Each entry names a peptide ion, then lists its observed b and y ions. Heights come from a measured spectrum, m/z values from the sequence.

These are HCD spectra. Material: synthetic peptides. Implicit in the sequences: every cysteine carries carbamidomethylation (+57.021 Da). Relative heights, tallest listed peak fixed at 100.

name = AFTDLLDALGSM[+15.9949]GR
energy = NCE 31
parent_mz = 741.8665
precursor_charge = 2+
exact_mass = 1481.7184
mass/charge   Abundance  annotation
-----------------------------------
   175.1190           2         y1+
   219.1128          38         b2+
   232.1404           5         y2+
   320.1605          10         b3+
   379.1758           5         y3+
   435.1874          24         b4+
   466.2079          14         y4+
   523.2293          74         y5+
   548.2715          21         b5+
   636.3134          35         y6+
   661.3555           7         b6+
   707.3505          48         y7+
   776.3825           4         b7+
   822.3774         100         y8+
   847.4196           4         b8+
   935.4615          72         y9+
  1048.5455          18        y10+
  1163.5725          19        y11+
  1264.6201          17        y12+
END

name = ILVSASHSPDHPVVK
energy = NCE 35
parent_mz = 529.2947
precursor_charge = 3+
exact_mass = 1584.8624
mass/charge   Abundance  annotation
-----------------------------------
   147.1128          52         y1+
   173.1284          46        y3++
   227.1754          68         b2+
   246.1812          30         y2+
   326.2438           5         b3+
   442.3024          46         y4+
   551.7856          17       y10++
   579.3613          29         y5+
   587.3042          19       y11++
   630.8202          84       y12++
   680.3544         100       y13++
   736.8964          53       y14++
   791.4410          34         y7+
   878.4730          28         y8+
  1015.5320           7         y9+
END

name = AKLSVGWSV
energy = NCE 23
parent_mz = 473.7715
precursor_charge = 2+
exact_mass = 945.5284
mass/charge   Abundance  annotation
-----------------------------------
   118.0863          41         y1+
   200.1394          50         b2+
   205.1183         100         y2+
   313.2234          12         b3+
   371.7159           3        b7++
   391.1976           9         y3+
   400.2554           9         b4+
   415.2320          10        b8++
   448.2191          15         y4+
   499.3239          48         b5+
   547.2875           8         y5+
   556.3453           7         b6+
   634.3195          11         y6+
   742.4246          43         b7+
   747.4036          56         y7+
   829.4567          42         b8+
   875.4985           8         y8+
END

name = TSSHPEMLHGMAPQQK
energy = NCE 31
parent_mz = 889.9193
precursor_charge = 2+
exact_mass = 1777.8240
mass/charge   Abundance  annotation
-----------------------------------
   147.1128           4         y1+
   189.0870           3         b2+
   275.1714          22         y2+
   403.2299           3         y3+
   413.1779          61         b4+
   500.2827         100         y4+
   510.2307           4         b5+
   510.7320           3        b9++
   539.2427           8       b10++
   571.3198          22         y5+
   639.2733          11         b6+
   640.2816          18       b12++
   683.8339           9       y12++
   688.8079           3       b13++
   702.3604           6         y6+
   759.3818          30         y7+
   770.3138          14         b7+
   816.8665           3       b15++
   839.3954           6       y15++
   883.3978          17         b8+
   896.4407          19         y8+
  1009.5248           5         y9+
  1020.4567          11         b9+
  1077.4781           9        b10+
  1140.5652           3        y10+
  1208.5187          12        b11+
  1269.6078           4        y11+
  1279.5558          17        b12+
  1366.6606          29        y12+
END

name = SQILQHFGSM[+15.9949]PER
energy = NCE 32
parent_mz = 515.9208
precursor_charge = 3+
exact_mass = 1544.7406
mass/charge   Abundance  annotation
-----------------------------------
   175.1190          49         y1+
   216.0979         100         b2+
   329.1819           9         b3+
   401.2143          23         y3+
   488.7189          54        y8++
   552.7482          16        y9++
   570.3246          23         b5+
   609.2902          32       y10++
   635.2817           9         y5+
   665.8323          48       y11++
   692.3032          49         y6+
   839.3716          41         y7+
   976.4305          21         y8+
  1104.4891           5         y9+
END

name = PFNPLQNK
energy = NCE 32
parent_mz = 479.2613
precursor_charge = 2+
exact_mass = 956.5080
mass/charge   Abundance  annotation
-----------------------------------
   147.1128           6         y1+
   245.1284          64         b2+
   261.1557          18         y2+
   300.1792           6        y5++
   359.1714          44         b3+
   389.2143          19         y3+
   456.2242           6         b4+
   502.2984          14         y4+
   569.3082           3         b5+
   599.3511         100         y5+
   697.3668           3         b6+
   713.3940          71         y6+
   860.4625          43         y7+
END

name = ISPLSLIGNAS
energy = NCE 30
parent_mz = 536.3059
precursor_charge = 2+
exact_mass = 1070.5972
mass/charge   Abundance  annotation
-----------------------------------
   106.0499          79         y1+
   177.0870          81         y2+
   201.1234          85         b2+
   298.1761          61         b3+
   348.1514          39         y4+
   411.2602          81         b4+
   461.2354          58         y5+
   498.2922          34         b5+
   574.3195          18         y6+
   611.3763         100         b6+
   661.3515          11         y7+
   724.4603          20         b7+
   781.4818          15         b8+
   871.4883          12         y9+
   895.5247          13         b9+
END

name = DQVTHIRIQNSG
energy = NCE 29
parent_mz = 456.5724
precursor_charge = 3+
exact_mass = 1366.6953
mass/charge   Abundance  annotation
-----------------------------------
   163.0713          40         y2+
   244.0928          73         b2+
   277.1143           5         y3+
   343.1612          11         b3+
   425.7301          12        b7++
   462.7541          25        y8++
   482.2722          12        b8++
   513.2780          26        y9++
   546.3015          57        b9++
   562.8122          36       y10++
   603.3229         100       b10++
   646.8389          12       b11++
   674.3580           6         y6+
   694.3519           3         b6+
   787.4421          10         y7+
   924.5010           3         y8+
END

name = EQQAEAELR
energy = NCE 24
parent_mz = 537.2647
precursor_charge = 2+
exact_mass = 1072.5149
mass/charge   Abundance  annotation
-----------------------------------
   175.1190          13         y1+
   258.1085          26         b2+
   288.2030          30         y2+
   309.1663           1        y5++
   386.1670           7         b3+
   408.7141          28        y7++
   417.2456          35         y3+
   457.2041           3         b4+
   472.7434           4        y8++
   488.2827          91         y4+
   586.2467           2         b5+
   617.3253          91         y5+
   657.2839           1         b6+
   688.3624         100         y6+
   786.3264           1         b7+
   816.4210          81         y7+
   899.4105           1         b8+
END